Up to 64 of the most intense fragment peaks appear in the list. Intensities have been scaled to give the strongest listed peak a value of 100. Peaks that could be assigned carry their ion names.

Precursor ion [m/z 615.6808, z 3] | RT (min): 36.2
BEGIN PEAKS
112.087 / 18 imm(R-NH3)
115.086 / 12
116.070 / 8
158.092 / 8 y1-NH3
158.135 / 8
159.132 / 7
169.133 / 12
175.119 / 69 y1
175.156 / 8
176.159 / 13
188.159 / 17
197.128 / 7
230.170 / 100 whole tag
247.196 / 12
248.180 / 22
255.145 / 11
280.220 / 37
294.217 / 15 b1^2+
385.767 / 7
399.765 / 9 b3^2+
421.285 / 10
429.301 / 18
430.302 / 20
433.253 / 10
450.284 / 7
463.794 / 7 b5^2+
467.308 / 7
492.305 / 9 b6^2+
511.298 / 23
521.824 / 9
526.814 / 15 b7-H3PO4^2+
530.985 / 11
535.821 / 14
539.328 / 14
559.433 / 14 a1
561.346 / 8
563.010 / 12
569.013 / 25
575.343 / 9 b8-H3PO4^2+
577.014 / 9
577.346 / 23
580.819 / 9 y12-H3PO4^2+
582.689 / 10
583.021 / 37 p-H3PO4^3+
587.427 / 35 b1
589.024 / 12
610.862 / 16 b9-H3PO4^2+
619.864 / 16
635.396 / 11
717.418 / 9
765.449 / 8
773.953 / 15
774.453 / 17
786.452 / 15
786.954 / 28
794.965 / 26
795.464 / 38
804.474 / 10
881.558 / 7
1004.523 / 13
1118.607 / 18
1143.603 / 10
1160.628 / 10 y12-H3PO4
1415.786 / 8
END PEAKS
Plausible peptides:
* (+229.16)-K(+229.16)PNAGGS(+79.97)PAPVRR [99%]
PTMs: a TMT 6/10/11-plex tag on the N-terminus, a TMT 6/10/11-plex tag on K1 and phosphorylation on S7; Theoretical neutral mass: 1844.0188 Da; Intensity explained: 36%; Bond coverage: 5 of 12; Protein match: MAP7 domain-containing protein 1 (MAP7D1, Q3KQU3); Position in protein: 393-405; Order taken from the database: P2-N3, A4-G5, S7-R12

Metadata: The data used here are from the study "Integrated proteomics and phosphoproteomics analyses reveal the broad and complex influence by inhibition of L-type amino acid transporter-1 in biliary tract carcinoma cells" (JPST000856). Sample organism: Homo sapiens. The proteins underwent trypsin digestion. Acquisition instrument: Q Exactive.